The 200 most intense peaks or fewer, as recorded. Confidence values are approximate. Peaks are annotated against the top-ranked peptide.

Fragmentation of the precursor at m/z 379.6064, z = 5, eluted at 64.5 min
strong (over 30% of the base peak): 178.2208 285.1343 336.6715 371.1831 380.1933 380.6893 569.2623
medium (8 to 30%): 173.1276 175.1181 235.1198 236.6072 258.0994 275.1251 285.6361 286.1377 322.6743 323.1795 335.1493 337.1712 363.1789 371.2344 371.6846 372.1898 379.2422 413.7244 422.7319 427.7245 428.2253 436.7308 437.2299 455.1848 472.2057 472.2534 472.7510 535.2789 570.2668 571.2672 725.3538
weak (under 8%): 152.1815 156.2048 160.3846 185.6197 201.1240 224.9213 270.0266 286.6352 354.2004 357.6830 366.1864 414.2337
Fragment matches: 175.1181 -> y1 +R, 335.1493 -> y2 +C(+57.02), 472.2057 -> y3 +H, 236.6072 -> y3^2, 569.2623 -> y4 +P, 285.1343 -> y4^2, 725.3538 -> y6 +GV, 363.1789 -> y6^2, 275.1251 -> b2 +HH, 535.2789 -> b4 +FL, 336.6715 -> b5^2 +H, 436.7308 -> b7^2 +SL, 472.2534 -> b8^2 +A, 455.1848 -> y3-NH3, 371.1831 -> b6-H2O^2, 427.7245 -> b7-H2O^2, 173.1276 -> int. SL-CO, 201.1240 -> int. SL, 235.1198 -> int. PH, 285.6361 -> y4^2+i, 286.1377 -> y4^2+2i, 337.1712 -> b5^2+i, 371.6846 -> b6-H2O^2+i, 372.1898 -> b6-H2O^2+2i, 428.2253 -> b7-H2O^2+i, 437.2299 -> b7^2+i, 472.7510 -> b8^2+i, 570.2668 -> y4+i, 571.2672 -> y4+2i
Leading candidate: HHFLHSLALLGVPHC(+57.02)R [confident, 99%]
Modified residues: carbamidomethylation on C15; Chemical formula: C86H132N28O19S; Calculated mass: 1892.9944 Da; Backbone bonds with an ion: 10 of 15; Protein: Transmembrane protein 256 (TMEM256, Q8N2U0); Residues: 47-62

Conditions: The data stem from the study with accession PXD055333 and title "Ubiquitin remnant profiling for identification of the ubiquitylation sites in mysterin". Organism: Homo sapiens. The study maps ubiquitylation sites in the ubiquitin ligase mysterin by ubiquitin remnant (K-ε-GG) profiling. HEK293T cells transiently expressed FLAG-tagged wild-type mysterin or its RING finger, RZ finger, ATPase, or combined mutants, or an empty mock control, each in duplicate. Sample conditions: strain: HEK293T; material: cells; genotype: mysterin RZ finger mutant (H4509A) overexpression; extract: K-ε-GG ubiquitin remnant peptide enrichment. Protease for the digest: trypsin. The peptide ions were fragmented by HCD; the mass spectrometer was Orbitrap Fusion Lumos.